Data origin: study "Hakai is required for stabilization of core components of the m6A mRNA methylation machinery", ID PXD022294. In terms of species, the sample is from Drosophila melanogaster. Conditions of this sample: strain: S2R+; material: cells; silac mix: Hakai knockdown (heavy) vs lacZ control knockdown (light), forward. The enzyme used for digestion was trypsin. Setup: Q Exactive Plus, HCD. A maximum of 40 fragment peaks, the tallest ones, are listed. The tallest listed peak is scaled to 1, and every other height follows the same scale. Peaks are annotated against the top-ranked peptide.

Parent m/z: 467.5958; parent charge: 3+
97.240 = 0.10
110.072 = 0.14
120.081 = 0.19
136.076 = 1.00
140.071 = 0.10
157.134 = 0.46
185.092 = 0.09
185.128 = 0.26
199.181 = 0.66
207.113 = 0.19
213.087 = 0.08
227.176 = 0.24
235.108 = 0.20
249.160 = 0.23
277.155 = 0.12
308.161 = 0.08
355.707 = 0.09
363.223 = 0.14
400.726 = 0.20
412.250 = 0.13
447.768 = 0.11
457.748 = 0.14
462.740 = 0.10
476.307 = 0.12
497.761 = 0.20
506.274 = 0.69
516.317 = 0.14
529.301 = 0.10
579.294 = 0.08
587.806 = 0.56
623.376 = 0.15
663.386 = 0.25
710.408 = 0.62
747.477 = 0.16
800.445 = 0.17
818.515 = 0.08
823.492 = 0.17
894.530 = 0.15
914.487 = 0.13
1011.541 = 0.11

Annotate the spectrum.
mz,ion
136.08,imm(Y)
710.41,y6
120.08,imm(F)
823.49,y7
623.38,y5
894.53,y8
363.22,y3
110.07,imm(H)
412.25,y7++
476.31,y4
447.77,y8++
529.30,y9++
355.71,y6++
213.09,b2-H2O

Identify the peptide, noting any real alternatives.
ETLYAISFLHAK(+8.01)
How sure: firm

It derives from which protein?
non-specific serine/threonine protein kinase (Pak3, A0A0B4KGS4), residues 397 to 408.

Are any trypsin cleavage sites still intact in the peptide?
No missed sites.

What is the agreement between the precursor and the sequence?
The error is +4.6 ppm, given a calculated m/z of 467.5936.

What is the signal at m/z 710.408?
The peak at m/z 710.408 is the ion y6, which here means the last 6 residues (SFLHAK), charge 1+.